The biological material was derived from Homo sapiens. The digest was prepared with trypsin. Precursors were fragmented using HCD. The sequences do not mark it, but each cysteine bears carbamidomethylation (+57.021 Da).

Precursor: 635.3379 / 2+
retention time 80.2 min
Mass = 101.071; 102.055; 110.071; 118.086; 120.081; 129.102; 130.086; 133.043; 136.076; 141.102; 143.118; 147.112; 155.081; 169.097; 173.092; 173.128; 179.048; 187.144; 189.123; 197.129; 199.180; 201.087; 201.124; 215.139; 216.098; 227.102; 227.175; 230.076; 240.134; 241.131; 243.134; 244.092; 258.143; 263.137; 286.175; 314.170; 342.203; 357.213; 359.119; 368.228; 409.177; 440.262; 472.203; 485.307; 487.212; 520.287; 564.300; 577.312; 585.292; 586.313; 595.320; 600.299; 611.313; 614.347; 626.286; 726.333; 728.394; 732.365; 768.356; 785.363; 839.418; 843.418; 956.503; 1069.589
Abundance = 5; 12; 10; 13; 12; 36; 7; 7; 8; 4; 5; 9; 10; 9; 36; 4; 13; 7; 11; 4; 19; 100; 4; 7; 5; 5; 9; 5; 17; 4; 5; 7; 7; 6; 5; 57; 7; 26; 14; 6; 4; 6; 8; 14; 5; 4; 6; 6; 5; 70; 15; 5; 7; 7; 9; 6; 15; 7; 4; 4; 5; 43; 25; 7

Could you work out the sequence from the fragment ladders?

The neutral mass of the precursor (m/z 635.3379, 2+) is 1268.661 Da.

Beginning at water plus a proton (19.018), read the y ions from the C-terminus:
y1 118.086: +99.068 = V
y2 189.123: +71.037 = A
y4 357.213: +168.090 = a gap consistent with A + P
y5 485.307: +128.094 = K
y6 614.347: +129.040 = E
y7 728.394: +114.047 = N
y8 843.418: +115.024 = D
y9 956.503: +113.085 = L/I
y10 1069.589: +113.086 = L/I
Interval from the last y ion to the full peptide (MH+): 200.08 = a gap consistent with A + E

Reading the b ions from the N-terminus, with a proton (1.007) as the start:
b2 201.087: +200.080 = a gap consistent with A + E
b3 314.170: +113.083 = L/I
b(n) 785.363: +471.193 = a stretch that the mass alone does not identify

Sequence with mass gaps: [gap 200.080]LLDNEK[gap 168.090]AV. L is written for L/I.

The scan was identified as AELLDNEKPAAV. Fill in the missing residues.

200.080 Da is AE, whose residues add up to 200.080.
168.090 Da is PA, whose residues add up to 168.090.
Its calculated mass is 1268.661 Da, and the precursor gives 1268.661.

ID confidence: 0.99
Marked peaks:
- 201.087: b2
- 314.170: b3
- 843.418: y8
- 173.092: a2
- 357.213: y4
- 956.503: y9
- 199.180: internal LL-CO
- 240.134: internal PAA
- 728.394: y7
- 485.307: y5
- 359.119: internal DNE
- 118.086: y1
- 102.055: imm. E
- 189.123: y2
- 169.097: internal PA
- 227.175: internal LL
- 472.203: internal LDNE
- 1069.589: y10
- 215.139: internal EL-CO
- 342.203: internal LLD
- 244.092: internal NE
- 614.347: y6
- 258.143: internal EK
- 368.228: internal KPAA
- 230.076: internal DN
- 216.098: internal NE-CO
- 286.175: a3
- 243.134: internal EL
- 487.212: internal DNEK
- 141.102: internal PA-CO
- 785.363: b7